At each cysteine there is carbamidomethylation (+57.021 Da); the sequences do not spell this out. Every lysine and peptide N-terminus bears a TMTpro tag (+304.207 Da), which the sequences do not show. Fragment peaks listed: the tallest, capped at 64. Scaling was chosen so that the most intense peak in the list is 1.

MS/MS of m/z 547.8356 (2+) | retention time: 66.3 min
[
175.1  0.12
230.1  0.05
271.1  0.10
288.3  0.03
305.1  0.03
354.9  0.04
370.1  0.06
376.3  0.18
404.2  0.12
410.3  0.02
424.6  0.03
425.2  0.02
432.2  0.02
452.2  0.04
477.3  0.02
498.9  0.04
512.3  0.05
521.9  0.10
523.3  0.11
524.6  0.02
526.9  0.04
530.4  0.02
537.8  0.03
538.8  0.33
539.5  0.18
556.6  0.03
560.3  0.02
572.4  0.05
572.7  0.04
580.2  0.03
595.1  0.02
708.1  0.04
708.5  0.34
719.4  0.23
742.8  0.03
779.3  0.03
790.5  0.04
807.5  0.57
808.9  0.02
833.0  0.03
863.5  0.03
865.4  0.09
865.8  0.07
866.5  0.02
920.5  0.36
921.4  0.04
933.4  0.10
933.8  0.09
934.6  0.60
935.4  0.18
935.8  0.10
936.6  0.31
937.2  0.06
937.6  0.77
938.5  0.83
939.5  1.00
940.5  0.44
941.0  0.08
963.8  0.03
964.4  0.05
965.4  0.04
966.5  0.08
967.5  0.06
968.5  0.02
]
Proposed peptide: AFGQVLR (99%)
Calculated monoisotopic mass: 1093.6569 Da; Mass error: -0.2 ppm; Share of listed intensity explained: 29%; Backbone bonds with an ion: 5 of 6; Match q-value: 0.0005; Residues whose order the peaks leave open: G3-Q4
Explained peaks: 807.5 b5, 920.5 b6, 708.5 b4, 538.8 p-H2O²⁺, 719.4 y6, 376.3 b1, 175.1 y1, 523.3 b2, 271.1 y2-NH3, 572.4 y5, 921.4 b6+i, 790.5 b5-NH3, 288.3 y2

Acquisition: Sample species: Streptomyces formicae. The sample: material: whole-cell biomass; medium: SFM agar; time: 5 days growth. Protein digestion was performed with trypsin. Instrument: Orbitrap Eclipse (fragmentation by CID). Expect fragment mass errors of up to 0.5 m/z.